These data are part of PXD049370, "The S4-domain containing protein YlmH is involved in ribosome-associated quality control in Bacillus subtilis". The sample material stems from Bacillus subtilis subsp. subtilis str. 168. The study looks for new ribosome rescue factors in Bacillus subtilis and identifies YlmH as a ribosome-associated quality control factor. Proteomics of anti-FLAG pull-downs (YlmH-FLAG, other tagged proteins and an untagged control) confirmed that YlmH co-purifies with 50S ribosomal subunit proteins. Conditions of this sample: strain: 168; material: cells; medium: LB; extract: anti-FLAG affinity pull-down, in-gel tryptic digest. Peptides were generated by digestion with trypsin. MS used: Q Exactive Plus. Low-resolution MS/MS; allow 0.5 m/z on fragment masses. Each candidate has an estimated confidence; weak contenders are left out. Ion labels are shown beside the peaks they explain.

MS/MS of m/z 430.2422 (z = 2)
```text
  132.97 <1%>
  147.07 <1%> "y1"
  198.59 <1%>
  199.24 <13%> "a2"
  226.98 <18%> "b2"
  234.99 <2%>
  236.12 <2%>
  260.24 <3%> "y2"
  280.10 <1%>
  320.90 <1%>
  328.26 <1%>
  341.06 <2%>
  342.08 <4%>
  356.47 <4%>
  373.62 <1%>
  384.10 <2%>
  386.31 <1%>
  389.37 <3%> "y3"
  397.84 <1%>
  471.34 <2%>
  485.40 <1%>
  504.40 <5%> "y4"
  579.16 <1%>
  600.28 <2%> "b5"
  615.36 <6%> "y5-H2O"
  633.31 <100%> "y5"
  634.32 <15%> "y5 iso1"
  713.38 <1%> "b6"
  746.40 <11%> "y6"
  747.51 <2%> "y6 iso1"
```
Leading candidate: LIEDEIK [about even, 50%]; LLEDEIK [about even, 50%]